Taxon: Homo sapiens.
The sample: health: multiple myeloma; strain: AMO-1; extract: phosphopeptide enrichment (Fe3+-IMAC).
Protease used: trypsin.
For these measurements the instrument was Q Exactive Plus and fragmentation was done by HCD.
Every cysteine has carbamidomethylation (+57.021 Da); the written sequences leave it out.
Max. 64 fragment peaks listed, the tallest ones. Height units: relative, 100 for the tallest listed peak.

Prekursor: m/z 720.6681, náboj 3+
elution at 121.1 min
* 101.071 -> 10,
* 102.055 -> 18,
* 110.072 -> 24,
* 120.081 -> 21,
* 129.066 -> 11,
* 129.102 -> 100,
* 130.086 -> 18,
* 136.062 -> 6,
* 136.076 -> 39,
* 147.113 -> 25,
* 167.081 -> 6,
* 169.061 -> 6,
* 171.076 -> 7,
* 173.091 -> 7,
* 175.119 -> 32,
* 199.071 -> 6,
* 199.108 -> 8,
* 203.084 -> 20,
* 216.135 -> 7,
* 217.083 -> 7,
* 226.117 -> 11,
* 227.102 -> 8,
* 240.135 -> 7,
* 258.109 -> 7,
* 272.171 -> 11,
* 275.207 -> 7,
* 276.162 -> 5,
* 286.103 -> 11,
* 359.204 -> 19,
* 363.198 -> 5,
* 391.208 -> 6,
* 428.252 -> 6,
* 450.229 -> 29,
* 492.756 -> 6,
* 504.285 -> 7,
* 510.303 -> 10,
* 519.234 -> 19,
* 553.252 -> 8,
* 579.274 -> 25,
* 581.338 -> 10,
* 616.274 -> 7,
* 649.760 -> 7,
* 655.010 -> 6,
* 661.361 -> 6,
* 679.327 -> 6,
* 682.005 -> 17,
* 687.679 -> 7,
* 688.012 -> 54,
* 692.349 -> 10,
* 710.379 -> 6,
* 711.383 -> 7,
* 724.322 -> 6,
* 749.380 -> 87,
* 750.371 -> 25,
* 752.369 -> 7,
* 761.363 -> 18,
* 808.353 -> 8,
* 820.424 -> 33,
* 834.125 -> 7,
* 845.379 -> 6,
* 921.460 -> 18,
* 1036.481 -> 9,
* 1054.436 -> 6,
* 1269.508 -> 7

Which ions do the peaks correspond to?
Q immonium = 101.071 | E immonium = 102.055 | y1 = 175.119 | y2 = 276.162 | y3 = 363.198 | y4 = 450.229 | b5-H3PO4 = 510.303 | b9 2+ = 519.234 | y11-H2O 2+ = 553.252 | y5 = 579.274 | b6-H3PO4 = 581.338 | b6 = 679.327 | p-H3PO4 3+ = 688.012 | y6 = 692.349 | b7-H3PO4 = 710.379 | y7 = 749.380 | b7 = 808.353 | y8 = 820.424 | y9 = 921.460 | y10 = 1036.481

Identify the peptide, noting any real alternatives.
KAQS[Phospho]LAEQTSDTAGLESSTR
ID confidence: 98%
Close rivals: none

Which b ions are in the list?
b6, b7 and b9.

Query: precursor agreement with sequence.
The error is +3.8 ppm, given a calculated m/z of 720.6654.